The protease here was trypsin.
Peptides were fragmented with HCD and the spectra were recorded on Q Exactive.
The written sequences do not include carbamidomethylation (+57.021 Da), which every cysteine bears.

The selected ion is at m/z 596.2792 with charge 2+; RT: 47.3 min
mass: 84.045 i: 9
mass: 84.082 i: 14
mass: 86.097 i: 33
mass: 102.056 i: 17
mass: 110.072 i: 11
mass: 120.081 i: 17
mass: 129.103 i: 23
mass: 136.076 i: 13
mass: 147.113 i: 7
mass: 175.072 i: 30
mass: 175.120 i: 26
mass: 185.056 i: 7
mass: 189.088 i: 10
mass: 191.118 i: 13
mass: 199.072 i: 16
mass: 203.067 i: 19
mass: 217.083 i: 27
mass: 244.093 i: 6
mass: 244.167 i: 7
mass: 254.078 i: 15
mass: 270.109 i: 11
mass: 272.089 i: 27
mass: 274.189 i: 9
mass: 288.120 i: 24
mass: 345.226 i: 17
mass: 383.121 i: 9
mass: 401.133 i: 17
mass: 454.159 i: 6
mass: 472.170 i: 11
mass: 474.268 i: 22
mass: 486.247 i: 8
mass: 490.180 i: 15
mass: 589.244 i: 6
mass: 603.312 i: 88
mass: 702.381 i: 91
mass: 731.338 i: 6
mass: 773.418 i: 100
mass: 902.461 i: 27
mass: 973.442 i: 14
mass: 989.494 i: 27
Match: DSSEAVEEAVR [firm]
PTMs: none | Molecular formula: C47H78N14O22 | Monoisotopic mass: 1190.5415 Da | Matched intensity: 77% | Bonds covered: 9 of 10 | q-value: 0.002 | Measured neutral mass: 1190.544 Da | Specificity: one end was not made by the enzyme
Fragment assignments: y1 (175.12), y2 (274.19), y3 (345.23), y4 (474.27), y5 (603.31), y6 (702.38), y7 (773.42), y8 (902.46), y9 (989.49), b2 (203.07), b5 (490.18), b6 (589.24), y9-H2O(2+) (486.25), b2-H2O (185.06), b3-H2O (272.09), b4-H2O (401.13), b5-H2O (472.17), a2 (175.07), internal SE-CO (189.09), internal SE-H2O (199.07), internal SE (217.08), internal SEA-H2O (270.11), internal SEA (288.12), imm E-H2O (84.05), imm E (102.06)